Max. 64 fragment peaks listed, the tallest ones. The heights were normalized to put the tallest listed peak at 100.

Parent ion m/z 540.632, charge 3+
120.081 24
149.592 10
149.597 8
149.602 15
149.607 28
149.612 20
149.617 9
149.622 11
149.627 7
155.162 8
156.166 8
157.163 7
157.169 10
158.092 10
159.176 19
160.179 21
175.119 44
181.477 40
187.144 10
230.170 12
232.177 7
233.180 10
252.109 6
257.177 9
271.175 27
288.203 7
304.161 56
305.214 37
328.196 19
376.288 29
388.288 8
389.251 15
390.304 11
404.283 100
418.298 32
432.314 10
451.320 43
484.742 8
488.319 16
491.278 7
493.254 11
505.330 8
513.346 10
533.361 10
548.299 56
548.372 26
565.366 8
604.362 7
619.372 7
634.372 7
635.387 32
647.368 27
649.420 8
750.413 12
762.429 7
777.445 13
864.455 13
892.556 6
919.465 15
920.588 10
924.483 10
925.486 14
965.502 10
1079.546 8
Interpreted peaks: 175.12 (y1+ +R); 288.20 (y2+ +L); 389.25 (y3+ +T); 488.32 (y4+ +V); 635.39 (y5+ +F); 750.41 (y6+ +D); 864.46 (y7+ +N); 965.50 (y8+ +T); 1079.55 (y9+ +N); 404.28 (b1+ +(tmtpro)-V); 271.18 (b2++ +H); 328.20 (b3++ +N); 493.25 (b6++ +TND); 158.09 (y1-NH3+); 484.74 (b6-NH3++); 376.29 (a1+); 513.35 (a2+); 120.08 (Imm-F); 305.21 (intact tag)
Candidate: (tmtpro)-VHNTNDFVTLR (confidence 99%)
Formula: C65[13C]7H115N19[15N]2O21
Backbone bonds with an ion: 10 of 10
Protein: Sortilin-related receptor (Sorl1, O88307)
Location: 1635-1645
Neutral mass: 1618.874 Da
Residues whose order the peaks leave open: none

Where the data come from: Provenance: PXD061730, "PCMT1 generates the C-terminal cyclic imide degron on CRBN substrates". Organisms in this study: Homo sapiens and Mus musculus. Proteolytic enzyme: trypsin. The instrument in this experiment was Orbitrap Eclipse; ions were fragmented by HCD.